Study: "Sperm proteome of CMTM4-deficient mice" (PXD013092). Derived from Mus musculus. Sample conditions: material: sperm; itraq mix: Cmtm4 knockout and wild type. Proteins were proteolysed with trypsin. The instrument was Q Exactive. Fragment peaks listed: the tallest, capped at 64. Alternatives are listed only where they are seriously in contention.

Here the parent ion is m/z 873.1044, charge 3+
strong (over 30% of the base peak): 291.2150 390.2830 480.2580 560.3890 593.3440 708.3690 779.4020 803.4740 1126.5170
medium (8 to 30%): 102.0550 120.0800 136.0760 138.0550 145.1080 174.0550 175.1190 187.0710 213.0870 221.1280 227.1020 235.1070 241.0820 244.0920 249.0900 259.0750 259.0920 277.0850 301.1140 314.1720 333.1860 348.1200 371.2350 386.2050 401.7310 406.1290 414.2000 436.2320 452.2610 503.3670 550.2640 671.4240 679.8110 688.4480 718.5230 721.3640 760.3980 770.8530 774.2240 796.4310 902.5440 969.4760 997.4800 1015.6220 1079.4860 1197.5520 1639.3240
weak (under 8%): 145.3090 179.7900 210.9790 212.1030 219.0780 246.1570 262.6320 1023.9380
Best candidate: [iTRAQ4plex]-STFLDAW[Dioxidation]EAM[Oxidation]EELVDQGLVK[iTRAQ4plex]
Probability: 90%
PTMs: an iTRAQ 4-plex tag on the N-terminus, dioxidation on W7, oxidation on M10 and an iTRAQ 4-plex tag on K20
Molecular formula: C110[13C]6H181N25[15N]2O39S
Calculated mass: 2616.2873 Da
Error: +1.6 ppm
Cleavages seen: 16 of 19
From protein: Aldo-keto reductase family 1 member B7 (Akr1b7, P21300)
Neutral mass: 2616.291 Da
Residues whose order the peaks leave open: S1-T2, M10-E12
Peak labels:
m/z 291.22: y1
m/z 390.28: y2
m/z 503.37: y3
m/z 560.39: y4
m/z 688.45: y5
m/z 803.47: y6
m/z 902.54: y7
m/z 1015.62: y8
m/z 333.19: b2
m/z 480.26: b3
m/z 593.34: b4
m/z 708.37: b5
m/z 779.40: b6
m/z 997.48: b7
m/z 1126.52: b8
m/z 1197.55: b9
m/z 671.42: y5-NH3
m/z 452.26: a3
m/z 969.48: a7
m/z 187.07: internal DA
m/z 219.08: internal AM[Oxidation]
m/z 241.08: internal EE-H2O
m/z 244.09: internal DQ
m/z 249.09: internal M[Oxidation]E-CO
m/z 259.08: internal M[Oxidation]E-H2O
m/z 259.09: internal EE
m/z 277.09: internal M[Oxidation]E
m/z 301.11: internal DQG
m/z 348.12: internal W[Dioxidation]E
m/z 406.13: internal M[Oxidation]EE
m/z 414.20: internal DQGL
m/z 102.06: immonium E
m/z 120.08: immonium F
m/z 145.11: tag ion